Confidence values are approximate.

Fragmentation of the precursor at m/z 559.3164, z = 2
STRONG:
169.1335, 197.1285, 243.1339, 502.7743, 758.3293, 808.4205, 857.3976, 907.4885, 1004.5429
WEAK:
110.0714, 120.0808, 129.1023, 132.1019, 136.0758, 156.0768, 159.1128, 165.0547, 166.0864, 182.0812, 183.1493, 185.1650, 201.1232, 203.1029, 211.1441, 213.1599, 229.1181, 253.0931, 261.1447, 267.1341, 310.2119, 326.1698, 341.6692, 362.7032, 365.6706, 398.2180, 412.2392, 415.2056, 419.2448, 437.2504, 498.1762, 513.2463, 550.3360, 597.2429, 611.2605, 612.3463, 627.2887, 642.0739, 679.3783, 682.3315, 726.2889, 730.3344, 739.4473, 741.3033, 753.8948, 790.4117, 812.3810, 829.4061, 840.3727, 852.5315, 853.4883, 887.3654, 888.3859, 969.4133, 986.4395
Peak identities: 502.7743: y8++ | 808.4205: y6 | 907.4885: y7 | 243.1339: int. EL | 197.1285: int. PV | 1004.5429: y8 | 169.1335: int. PV-CO | 679.3783: y5 | 211.1441: b2 | 136.0758: immonium Y | 183.1493: a2 | 550.3360: y4 | 182.0812: y1 | 229.1181: int. VE | 201.1232: int. VE-CO | 326.1698: int. PVE | 419.2448: b7++ | 310.2119: b3 | 437.2504: y3 | 790.4117: y6-H2O
Assignment: LPVEELRVY
Estimated probability: 99%
Mods: none
Theoretical neutral mass: 1116.6179 Da
Mass error: +0.3 ppm
Bonds covered: 8 of 8
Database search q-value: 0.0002
Organism: Homo sapiens
Precursor neutral mass: 1116.618 Da
Residues the ladder does not order: none
Another precursor seems to contribute: FLHDNMVEI, charge 2, m/z 559.27; its peaks: 132.1019: y1 | 261.1447: y2 | 398.2180: b3 | 513.2463: b4 | 627.2887: b5 | 758.3293: b6 | 857.3976: b7 | 986.4395: b8

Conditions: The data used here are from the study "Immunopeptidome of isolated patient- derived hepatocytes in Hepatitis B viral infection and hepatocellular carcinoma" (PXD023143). Taxonomy: Homo sapiens. Sample conditions: extract: HLA-I bound peptides (immunoprecipitation). The peptides went into the measurement without being digested by a protease. Instrument used: Orbitrap Fusion Lumos. Fragmentation used: HCD.